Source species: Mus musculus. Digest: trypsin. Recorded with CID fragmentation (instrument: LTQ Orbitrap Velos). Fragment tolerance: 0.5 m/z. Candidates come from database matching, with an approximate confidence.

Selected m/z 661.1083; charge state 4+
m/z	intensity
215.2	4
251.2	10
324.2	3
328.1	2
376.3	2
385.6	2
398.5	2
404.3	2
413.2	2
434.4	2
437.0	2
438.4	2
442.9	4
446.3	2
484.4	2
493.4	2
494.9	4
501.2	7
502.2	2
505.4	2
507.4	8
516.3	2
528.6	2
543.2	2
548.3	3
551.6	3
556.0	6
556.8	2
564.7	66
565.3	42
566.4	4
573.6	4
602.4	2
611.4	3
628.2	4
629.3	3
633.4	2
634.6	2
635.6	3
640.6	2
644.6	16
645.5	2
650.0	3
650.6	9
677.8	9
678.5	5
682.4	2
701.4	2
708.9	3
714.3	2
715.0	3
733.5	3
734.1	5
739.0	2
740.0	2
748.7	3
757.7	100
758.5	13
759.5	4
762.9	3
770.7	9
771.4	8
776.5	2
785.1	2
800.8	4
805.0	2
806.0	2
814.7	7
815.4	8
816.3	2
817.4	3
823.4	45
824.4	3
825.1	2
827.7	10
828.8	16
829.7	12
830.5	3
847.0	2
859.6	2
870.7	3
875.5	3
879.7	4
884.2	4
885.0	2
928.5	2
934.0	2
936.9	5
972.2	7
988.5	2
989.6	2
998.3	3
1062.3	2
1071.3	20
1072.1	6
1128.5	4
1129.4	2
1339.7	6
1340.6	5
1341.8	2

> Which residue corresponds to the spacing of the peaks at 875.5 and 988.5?
The gap equals 113.0 and corresponds to leucine or isoleucine (L/I), which has a residue mass of 113.1.

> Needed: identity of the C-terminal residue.
Arginine (R)

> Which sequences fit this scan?
(tmt)-RDPTANEDPEWILVEK(tmt)DR 99%

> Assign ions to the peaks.
875.5 (y(5)), 988.5 (y(6) +L), 644.6 (y(8)^2+ +WI), 757.7 (y(10)^2+ +PE), 879.7 (y(12)^2+ +ED), 972.2 (y(14)^2+ +AN), 1071.3 (y(16)^2+ +PT), 501.2 (b(2) +(tmt)-RD), 251.2 (b(2)^2+), 507.4 (b(7)^2+), 564.7 (b(8)^2+ +D), 677.8 (b(10)^2+ +PE), 827.7 (b(12)^2+ +WI), 823.4 (b(17)^3+), 770.7 (b(11)^2+ or b(5)), 502.2 (b(2) iso1)